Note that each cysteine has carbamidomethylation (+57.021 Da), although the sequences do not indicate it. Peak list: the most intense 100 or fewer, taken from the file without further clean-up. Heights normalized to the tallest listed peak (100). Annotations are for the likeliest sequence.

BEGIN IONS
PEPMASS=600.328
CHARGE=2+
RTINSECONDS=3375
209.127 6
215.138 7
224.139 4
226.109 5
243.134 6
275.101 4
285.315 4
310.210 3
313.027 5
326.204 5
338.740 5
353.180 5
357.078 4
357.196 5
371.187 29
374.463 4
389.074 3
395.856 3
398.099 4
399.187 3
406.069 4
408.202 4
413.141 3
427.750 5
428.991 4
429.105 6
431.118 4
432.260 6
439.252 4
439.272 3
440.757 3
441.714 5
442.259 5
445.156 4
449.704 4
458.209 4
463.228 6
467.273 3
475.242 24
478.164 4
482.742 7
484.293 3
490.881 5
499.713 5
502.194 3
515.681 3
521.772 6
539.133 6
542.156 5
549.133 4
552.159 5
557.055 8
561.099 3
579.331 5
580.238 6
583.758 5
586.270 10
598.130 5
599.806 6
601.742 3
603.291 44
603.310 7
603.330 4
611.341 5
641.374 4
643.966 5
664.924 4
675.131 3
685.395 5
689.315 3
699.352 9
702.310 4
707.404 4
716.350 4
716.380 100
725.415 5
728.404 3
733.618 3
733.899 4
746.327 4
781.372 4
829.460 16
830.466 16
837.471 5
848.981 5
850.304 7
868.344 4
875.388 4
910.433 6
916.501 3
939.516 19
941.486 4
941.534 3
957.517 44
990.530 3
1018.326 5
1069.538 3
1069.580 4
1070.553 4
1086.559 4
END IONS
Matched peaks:
475.242  y3
603.291  y4
716.380  y5
829.460  y6
957.517  y7
1086.559  y8
243.134  b2
371.187  b3
725.415  b6
458.209  y3-NH3
586.270  y4-NH3
699.352  y5-NH3
1069.538  y8-NH3
353.180  b3-H2O
707.404  b6-H2O
215.138  a2
830.466  y6 isotope
Leading candidate: LEQILQWNR (0.99)
Chemical formula: C54H86N16O15
Explained intensity: 47%
Bonds covered: 6 of 8
Source protein: Extended synaptotagmin-1 (ESYT1, A0AAF6DMB5)

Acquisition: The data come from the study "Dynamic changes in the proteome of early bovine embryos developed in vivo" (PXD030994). Organism(s): Bos taurus. The peptides come from proteins digested with trypsin. MS instrument: timsTOF Pro.